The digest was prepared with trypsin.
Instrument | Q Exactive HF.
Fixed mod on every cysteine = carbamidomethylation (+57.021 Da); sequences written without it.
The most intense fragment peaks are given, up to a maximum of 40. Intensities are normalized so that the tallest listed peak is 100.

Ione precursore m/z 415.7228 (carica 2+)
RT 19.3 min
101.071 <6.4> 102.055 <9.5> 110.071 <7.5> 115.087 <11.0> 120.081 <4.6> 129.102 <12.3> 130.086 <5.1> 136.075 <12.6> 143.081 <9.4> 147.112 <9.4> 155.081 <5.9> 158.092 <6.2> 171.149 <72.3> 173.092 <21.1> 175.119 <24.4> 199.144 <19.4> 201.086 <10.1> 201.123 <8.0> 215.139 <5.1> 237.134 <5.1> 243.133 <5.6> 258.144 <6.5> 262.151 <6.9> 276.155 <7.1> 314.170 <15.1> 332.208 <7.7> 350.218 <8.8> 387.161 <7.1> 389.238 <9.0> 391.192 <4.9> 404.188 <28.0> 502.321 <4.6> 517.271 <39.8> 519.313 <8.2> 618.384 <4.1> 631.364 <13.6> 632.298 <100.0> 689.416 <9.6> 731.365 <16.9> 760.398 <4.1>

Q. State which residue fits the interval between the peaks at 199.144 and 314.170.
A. The observed gap, 115.026, agrees with the residue mass of aspartate (D), 115.027.

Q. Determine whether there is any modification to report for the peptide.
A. No.

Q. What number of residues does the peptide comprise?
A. 8 residues long.

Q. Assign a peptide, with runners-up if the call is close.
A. VVDIGGDR
Match probability: 0.99

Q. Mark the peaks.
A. y6 = 632.298, a2 = 171.149, y5 = 517.271, y4 = 404.188, y1 = 175.119, b2 = 199.144, y7 = 731.365, b3 = 314.170, y4-NH3 = 387.161, y1-NH3 = 158.092

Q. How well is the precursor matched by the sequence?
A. From the calculated m/z, 415.7220, an error of +2.0 ppm follows.